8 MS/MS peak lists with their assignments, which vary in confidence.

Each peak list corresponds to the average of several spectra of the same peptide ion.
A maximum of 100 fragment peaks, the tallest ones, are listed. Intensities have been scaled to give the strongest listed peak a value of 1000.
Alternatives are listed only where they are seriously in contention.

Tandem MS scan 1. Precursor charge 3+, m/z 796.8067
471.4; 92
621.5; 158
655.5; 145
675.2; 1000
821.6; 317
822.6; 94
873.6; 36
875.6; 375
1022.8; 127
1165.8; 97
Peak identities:
  821.6 y5+
  471.4 b3+
  655.5 b5+
  1165.8 b10+
  675.2 b12++
  875.6 y6-NH3+
  1022.8 y7-NH3+
  822.6 y5+ 13C
First choice: [+229.1629]-AGLALQPIATAIFANSPFK[+229.1629]
Posterior probability: 60%

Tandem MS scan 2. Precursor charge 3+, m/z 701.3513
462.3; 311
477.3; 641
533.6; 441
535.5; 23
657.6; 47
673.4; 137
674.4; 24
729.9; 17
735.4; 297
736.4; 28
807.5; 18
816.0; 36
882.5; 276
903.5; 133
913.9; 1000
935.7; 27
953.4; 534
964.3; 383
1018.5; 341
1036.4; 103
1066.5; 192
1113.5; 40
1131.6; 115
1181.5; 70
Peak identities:
  462.3 y3+
  1036.4 y9+
  535.5 b3+
  735.4 b5+
  882.5 b6+
  953.4 b7+
  477.3 b7++
  1066.5 b8+
  1181.5 b9+
  913.9 b15++
  964.3 b16++
  673.4 y6-H2O+
  903.5 y8-H2O+
  1131.6 y10-H2O+
  935.7 b7-H2O+
  533.6 y4+ or b8++
  736.4 b5+ 13C
First choice: [+229.1629]-FSAEAFALDTETGAWTR
Posterior probability: 99%

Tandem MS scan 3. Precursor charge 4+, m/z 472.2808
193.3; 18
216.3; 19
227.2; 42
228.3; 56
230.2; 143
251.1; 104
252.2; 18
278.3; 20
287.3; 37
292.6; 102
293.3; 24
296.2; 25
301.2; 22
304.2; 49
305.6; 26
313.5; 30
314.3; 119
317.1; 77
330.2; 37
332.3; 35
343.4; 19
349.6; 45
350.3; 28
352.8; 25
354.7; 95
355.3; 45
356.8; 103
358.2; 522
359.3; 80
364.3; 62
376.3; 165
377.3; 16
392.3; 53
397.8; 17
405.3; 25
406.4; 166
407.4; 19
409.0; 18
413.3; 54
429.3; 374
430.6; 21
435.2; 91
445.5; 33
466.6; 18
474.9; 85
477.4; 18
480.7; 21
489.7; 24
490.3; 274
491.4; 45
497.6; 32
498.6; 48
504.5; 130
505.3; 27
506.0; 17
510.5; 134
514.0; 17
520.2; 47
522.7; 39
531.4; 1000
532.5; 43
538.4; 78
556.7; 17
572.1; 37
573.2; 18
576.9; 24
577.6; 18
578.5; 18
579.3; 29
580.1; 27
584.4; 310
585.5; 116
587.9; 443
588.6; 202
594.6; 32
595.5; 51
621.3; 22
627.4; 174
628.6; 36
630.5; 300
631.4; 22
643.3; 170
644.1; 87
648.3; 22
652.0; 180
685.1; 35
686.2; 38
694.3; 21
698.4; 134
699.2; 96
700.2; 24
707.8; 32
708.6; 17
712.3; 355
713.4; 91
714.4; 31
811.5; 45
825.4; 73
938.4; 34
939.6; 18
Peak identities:
  376.3 y1+
  490.3 y2+
  627.4 y3+
  314.3 y3++
  698.4 y4+
  811.5 y5+
  406.4 y5++
  474.9 y6++
  531.4 y7++
  354.7 y7+++
  587.9 y8++
  652.0 y9++
  435.2 y9+++
  510.5 y11+++
  358.2 b2+
  584.4 b4+
  712.3 b5+
  356.8 b5++
  825.4 b6+
  538.4 b8++
  630.5 b10++
  694.3 b5-H2O+
  504.5 b12+++ or y11-H2O+++
  359.3 b2+ 13C
  377.3 y1+ 13C
  491.4 y2+ 13C
  585.5 b4+ 13C
  628.6 y3+ 13C
  713.4 b5+ 13C
First choice: [+229.1629]-GAPEQILHLAHNK[+229.1629]
Posterior probability: 99%

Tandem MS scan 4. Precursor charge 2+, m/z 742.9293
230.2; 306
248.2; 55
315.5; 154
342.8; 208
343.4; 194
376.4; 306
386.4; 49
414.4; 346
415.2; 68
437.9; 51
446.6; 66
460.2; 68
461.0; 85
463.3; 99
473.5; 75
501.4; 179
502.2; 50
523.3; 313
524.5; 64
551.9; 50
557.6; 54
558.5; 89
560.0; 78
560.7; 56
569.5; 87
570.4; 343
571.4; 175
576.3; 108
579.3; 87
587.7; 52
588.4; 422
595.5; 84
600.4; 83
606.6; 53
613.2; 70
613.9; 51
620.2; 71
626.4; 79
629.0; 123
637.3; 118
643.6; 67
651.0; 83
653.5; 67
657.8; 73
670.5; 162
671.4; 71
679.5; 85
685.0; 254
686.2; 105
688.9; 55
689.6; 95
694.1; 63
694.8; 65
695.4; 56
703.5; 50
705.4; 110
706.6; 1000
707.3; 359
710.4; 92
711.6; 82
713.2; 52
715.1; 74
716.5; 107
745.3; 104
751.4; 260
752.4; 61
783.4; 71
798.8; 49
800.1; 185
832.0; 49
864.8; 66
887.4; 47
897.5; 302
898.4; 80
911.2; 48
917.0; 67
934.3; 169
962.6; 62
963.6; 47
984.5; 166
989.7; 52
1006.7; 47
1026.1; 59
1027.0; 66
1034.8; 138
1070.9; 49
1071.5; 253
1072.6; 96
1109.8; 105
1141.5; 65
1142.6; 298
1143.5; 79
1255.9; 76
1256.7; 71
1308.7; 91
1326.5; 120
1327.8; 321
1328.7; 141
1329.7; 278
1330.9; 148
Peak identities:
  376.4 y1+
  523.3 y2+
  637.3 y3+
  897.5 y5+
  984.5 y6+
  1071.5 y7+
  1142.6 y8+
  414.4 b2+
  501.4 b3+
  588.4 b4+
  751.4 b5+
  962.6 b7+
  570.4 b4-H2O+
  386.4 a2+
  473.5 a3+
  415.2 b2+ 13C
  524.5 y2+ 13C
  752.4 b5+ 13C
  898.4 y5+ 13C
  963.6 b7+ 13C
  1072.6 y7+ 13C
  1143.5 y8+ 13C
First choice: [+229.1629]-LASSYPNFK[+229.1629]
Posterior probability: 99%

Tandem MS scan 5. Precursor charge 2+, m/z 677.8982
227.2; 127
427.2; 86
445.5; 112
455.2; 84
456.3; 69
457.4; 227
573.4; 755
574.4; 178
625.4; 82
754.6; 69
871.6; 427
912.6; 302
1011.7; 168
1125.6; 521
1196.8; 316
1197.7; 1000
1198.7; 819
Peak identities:
  573.4 y5+
  457.4 a3+
  625.4 a5+
  754.6 a6+
  427.2 y4-NH3+ or y8-H2O++
  574.4 y5+ 13C
First choice: [+229.1629]-AALAPEEVVAR
Posterior probability: 60%

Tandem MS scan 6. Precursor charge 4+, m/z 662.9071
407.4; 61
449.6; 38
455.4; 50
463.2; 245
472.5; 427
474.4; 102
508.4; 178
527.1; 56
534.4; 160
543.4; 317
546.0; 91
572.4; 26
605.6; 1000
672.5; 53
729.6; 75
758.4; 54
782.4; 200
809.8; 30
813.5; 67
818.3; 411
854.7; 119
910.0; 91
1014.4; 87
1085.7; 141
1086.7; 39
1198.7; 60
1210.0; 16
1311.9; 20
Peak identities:
  1210.0 y6+
  605.6 y6++
  782.4 y9++
  818.3 y10++
  546.0 y10+++
  672.5 b4+
  729.6 b5+
  1014.4 b8+
  1085.7 b9+
  1198.7 b10+
  1311.9 b11+
  455.4 y2-H2O+
  813.5 b6-NH3+
  534.4 b9-H2O++
  472.5 y4++ or b7++
  543.4 b9++ or a3+
  910.0 b15++ or y12++
  1086.7 b9+ 13C
First choice: [+229.1629]-LNNTGTLAALLQHELK[+229.1629]PK[+229.1629]
Posterior probability: 99%

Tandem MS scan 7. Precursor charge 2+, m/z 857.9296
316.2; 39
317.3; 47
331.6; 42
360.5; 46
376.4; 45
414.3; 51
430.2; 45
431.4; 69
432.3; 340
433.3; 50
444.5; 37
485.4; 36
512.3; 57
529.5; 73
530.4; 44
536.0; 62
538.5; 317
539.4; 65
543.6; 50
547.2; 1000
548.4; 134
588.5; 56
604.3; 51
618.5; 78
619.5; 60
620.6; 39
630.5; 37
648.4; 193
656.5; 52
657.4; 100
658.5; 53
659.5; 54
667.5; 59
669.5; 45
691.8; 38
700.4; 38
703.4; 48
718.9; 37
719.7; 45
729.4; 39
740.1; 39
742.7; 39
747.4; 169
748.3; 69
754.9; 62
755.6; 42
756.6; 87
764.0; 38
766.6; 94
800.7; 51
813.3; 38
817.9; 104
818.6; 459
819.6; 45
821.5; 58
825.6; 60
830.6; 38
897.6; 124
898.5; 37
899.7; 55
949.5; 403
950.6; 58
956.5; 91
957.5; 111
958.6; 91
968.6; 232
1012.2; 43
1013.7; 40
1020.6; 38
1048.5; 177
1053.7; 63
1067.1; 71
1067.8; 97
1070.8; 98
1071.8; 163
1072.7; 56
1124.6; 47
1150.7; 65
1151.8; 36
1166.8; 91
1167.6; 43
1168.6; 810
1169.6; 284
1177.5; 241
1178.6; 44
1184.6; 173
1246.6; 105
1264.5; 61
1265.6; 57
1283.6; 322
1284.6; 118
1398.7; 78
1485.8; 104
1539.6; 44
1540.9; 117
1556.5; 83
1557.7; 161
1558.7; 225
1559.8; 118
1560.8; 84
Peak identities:
  538.5 y4+
  667.5 y5+
  766.6 y6+
  897.6 y7+
  968.6 y8+
  1067.8 y9+
  1168.6 y10+
  1283.6 y11+
  1398.7 y12+
  317.3 b1+
  432.3 b2+
  547.2 b3+
  648.4 b4+
  747.4 b5+
  818.6 b6+
  949.5 b7+
  1048.5 b8+
  1177.5 b9+
  1540.9 b12+
  1150.7 y10-H2O+
  414.3 b2-H2O+
  729.4 b5-H2O+
  1246.6 b10-H2O+
  1020.6 a8+
  539.4 y4+ 13C
  548.4 b3+ 13C
  819.6 b6+ 13C
  898.5 y7+ 13C
  1151.8 y10-H2O+ 13C
  1169.6 y10+ 13C
  1178.6 b9+ 13C
  1284.6 y11+ 13C
First choice: [+229.1629]-SDDTVAMVESYLR
Posterior probability: 99%

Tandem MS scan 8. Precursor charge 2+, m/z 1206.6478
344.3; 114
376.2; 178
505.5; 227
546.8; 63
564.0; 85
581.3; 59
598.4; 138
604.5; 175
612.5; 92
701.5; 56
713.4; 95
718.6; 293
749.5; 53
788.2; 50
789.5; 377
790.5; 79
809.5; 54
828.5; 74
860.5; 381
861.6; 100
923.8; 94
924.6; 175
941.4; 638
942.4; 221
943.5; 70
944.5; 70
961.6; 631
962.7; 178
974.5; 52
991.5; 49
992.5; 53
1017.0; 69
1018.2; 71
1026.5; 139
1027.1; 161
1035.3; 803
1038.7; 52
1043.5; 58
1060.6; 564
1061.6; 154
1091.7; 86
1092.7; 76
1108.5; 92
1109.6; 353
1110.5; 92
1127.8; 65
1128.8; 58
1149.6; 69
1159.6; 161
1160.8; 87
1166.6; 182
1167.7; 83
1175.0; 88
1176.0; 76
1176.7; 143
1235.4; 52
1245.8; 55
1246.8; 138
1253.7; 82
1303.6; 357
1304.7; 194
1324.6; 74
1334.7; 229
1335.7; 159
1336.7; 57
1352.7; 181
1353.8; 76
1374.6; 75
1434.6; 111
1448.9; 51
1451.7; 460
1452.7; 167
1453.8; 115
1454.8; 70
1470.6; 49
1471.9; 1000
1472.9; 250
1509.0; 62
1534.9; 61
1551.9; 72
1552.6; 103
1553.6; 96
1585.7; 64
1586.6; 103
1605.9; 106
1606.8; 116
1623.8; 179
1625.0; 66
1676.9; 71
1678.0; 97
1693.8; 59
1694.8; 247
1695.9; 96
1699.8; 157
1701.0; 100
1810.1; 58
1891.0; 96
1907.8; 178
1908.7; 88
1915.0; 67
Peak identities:
  376.2 y1+
  505.5 y2+
  604.5 y3+
  718.6 y4+
  789.5 y5+
  860.5 y6+
  961.6 y7+
  1060.6 y8+
  1159.6 y9+
  1246.8 y10+
  1303.6 y11+
  1471.9 y13+
  1699.8 y15+
  1915.0 y17+
  1035.3 y19++
  344.3 b1+
  612.5 b4+
  713.4 b5+
  941.4 b7+
  1038.7 b8+
  1109.6 b9+
  1166.6 b10+
  1253.7 b11+
  1352.7 b12+
  1451.7 b13+
  1552.6 b14+
  1623.8 b15+
  1694.8 b16+
  1907.8 b18+
  701.5 y4-NH3+
  944.5 y7-NH3+
  1043.5 y8-NH3+
  809.5 b6-H2O+
  924.6 b7-NH3+
  1091.7 b9-H2O+
  1149.6 b10-NH3+
  1334.7 b12-H2O+
  1434.6 b13-NH3+
  1534.9 b14-H2O+
  1605.9 b15-H2O+
  1606.8 b15-NH3+
  1676.9 b16-H2O+
  1678.0 b16-NH3+
  1891.0 b18-NH3+
  1324.6 a12+
  790.5 y5+ 13C
  861.6 y6+ 13C
  942.4 b7+ 13C
  962.7 y7+ 13C
  1061.6 y8+ 13C
  1110.5 b9+ 13C
  1160.8 y9+ 13C
  1167.7 b10+ 13C
  1304.7 y11+ 13C
  1335.7 b12-H2O+ 13C
  1353.8 b12+ 13C
  1452.7 b13+ 13C
  1472.9 y13+ 13C
  1553.6 b14+ 13C
  1625.0 b15+ 13C
  1695.9 b16+ 13C
  1701.0 y15+ 13C
  1908.7 b18+ 13C
First choice: [+229.1629]-NPGNTNNPAGSVVTAANVEK[+229.1629]
Posterior probability: 99%

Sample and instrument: The biological material was derived from Zea mays. The spectra were recorded with CID fragmentation. Fragments were measured at unit resolution, so match them within 0.5 m/z.